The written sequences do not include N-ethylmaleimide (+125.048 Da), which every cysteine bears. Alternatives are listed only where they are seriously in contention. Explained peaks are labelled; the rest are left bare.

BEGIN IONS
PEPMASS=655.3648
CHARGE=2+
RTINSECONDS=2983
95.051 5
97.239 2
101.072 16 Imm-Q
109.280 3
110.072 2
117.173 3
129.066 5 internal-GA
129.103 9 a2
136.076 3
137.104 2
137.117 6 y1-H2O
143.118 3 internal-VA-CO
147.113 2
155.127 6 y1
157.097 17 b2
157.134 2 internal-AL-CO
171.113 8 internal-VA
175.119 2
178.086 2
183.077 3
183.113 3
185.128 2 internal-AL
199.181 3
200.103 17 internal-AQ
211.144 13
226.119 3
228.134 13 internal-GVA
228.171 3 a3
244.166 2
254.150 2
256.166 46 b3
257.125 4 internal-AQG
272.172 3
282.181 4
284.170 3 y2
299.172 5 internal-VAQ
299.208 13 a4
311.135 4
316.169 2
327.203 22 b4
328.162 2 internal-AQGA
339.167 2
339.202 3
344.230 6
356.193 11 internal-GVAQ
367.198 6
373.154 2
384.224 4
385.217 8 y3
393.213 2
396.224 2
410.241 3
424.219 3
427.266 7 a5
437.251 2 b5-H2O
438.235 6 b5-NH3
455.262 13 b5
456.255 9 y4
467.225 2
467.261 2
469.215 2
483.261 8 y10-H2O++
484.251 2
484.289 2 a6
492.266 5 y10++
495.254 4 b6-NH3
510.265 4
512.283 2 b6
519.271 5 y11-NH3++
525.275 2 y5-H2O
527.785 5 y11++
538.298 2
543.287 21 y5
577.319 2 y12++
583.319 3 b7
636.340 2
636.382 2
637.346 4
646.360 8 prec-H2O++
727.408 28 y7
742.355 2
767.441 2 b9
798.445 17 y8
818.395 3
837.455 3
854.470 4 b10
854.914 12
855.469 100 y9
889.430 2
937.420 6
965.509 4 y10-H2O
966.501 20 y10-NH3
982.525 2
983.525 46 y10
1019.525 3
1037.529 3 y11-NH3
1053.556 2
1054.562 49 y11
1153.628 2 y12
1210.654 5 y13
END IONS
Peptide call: VGVAQGAALSATEK[+8.0142]
Probability: 99%
Next best: none
Chemical formula: C49[13C]6H96N14[15N]2O20
Calculated mass: 1308.7129 Da
Error: +1.7 ppm
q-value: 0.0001
Protein: Phosphotransferase (Hex-A, Q9W330)
Residues: 34-47
Observed mass: 1308.715 Da
Order not fixed by the main ion series: A8-L9

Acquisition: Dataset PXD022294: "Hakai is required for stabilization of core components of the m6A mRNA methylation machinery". Taxonomy: Drosophila melanogaster. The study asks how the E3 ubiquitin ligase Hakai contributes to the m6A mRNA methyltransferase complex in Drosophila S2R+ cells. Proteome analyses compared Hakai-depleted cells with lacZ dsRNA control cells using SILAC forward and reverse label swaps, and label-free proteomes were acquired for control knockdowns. The sample: strain: S2R+; material: cells; silac mix: Hakai knockdown (heavy) vs lacZ control knockdown (light), forward. Protease for the digest: trypsin. Data were collected with HCD fragmentation on Q Exactive Plus.